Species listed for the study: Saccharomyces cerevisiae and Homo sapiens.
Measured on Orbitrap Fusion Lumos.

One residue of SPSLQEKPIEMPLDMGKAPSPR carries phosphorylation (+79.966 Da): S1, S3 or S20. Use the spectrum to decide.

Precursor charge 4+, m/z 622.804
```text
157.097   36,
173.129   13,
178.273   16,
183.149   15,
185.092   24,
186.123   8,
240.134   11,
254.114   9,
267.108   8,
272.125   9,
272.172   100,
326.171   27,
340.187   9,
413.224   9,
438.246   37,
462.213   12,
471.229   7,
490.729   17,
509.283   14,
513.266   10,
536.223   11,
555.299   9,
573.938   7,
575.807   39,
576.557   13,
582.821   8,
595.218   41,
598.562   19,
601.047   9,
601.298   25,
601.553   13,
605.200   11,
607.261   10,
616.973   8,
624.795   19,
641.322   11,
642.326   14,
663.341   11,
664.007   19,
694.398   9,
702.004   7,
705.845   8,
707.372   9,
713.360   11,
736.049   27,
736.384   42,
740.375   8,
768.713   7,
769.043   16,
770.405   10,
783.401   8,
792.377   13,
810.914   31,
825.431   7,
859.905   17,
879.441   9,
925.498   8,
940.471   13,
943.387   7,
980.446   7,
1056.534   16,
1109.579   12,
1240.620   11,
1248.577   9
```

With the modification at S20, the peptide reads SPSLQEKPIEMPLDMGKAPS[Phospho]PR. What is seen for y11++ at 624.795, y7 at 792.377 and y15++ at 859.905 fits S20 and does not fit S3. b2 at 185.092, y11++ at 624.795 and y15++ at 859.905 will fit S20 but will not fit S1.

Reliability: 99%
Fragment assignments: [(157.097, "a2"), (185.092, "b2"), (186.123, "internal GK"), (254.114, "b3-H2O"), (272.125, "b3"), (272.172, "y2"), (326.171, "internal PLD"), (340.187, "internal PIE"), (413.224, "y8-H3PO4++"), (438.246, "y4-H3PO4"), (462.213, "y8++"), (471.229, "internal PIEM"), (509.283, "y5-H3PO4"), (513.266, "b5"), (536.223, "y4"), (555.299, "b10++"), (575.807, "y11-H3PO4++"), (601.047, "y21++++"), (601.298, "y21++++ M+1"), (601.553, "y21++++ M+2"), (607.261, "y5"), (624.795, "y11++"), (641.322, "y12-H3PO4++"), (642.326, "internal PLDMGK"), (694.398, "y7-H3PO4"), (702.004, "y18+++"), (705.845, "y13-H3PO4++"), (768.713, "y20+++"), (769.043, "y20+++ M+1"), (770.405, "b7"), (783.401, "b14++"), (792.377, "y7"), (810.914, "y15-H3PO4++"), (859.905, "y15++"), (940.471, "y9-H3PO4"), (1109.579, "b10"), (1240.620, "b11"), (1248.577, "y11")]